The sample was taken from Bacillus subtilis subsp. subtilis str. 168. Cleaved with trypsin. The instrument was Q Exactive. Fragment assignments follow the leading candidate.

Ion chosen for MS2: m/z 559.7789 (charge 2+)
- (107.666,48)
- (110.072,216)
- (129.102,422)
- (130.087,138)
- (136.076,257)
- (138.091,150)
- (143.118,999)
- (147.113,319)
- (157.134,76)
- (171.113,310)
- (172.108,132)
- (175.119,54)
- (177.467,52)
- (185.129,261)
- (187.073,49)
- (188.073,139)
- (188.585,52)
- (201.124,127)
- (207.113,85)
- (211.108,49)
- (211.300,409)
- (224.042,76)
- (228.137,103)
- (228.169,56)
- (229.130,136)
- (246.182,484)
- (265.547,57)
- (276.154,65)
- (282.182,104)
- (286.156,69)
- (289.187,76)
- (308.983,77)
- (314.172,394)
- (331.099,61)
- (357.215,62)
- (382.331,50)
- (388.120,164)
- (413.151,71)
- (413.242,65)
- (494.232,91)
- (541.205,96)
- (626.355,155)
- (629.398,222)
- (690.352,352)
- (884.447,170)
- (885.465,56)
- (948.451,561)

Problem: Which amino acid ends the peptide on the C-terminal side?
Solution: Lysine [K].

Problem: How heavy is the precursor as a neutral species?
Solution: A neutral mass of 1117.543 Da follows from (m/z − 1.00728) × 2.

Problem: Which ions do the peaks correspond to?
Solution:
ion	m/z
y1 +K	147.113
y2 +E	276.154
y4 +AM[Oxidation]	494.232
y6 +PV	690.352
y10	948.451
b2 +AV	171.113
b3 +G	228.137
y1-H2O	129.102
y1-NH3	130.087
y6-CH4SO	626.355
y10-CH4SO	884.447
a2	143.118

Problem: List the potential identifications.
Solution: AVGGGSPVAM[Oxidation]EK - 0.99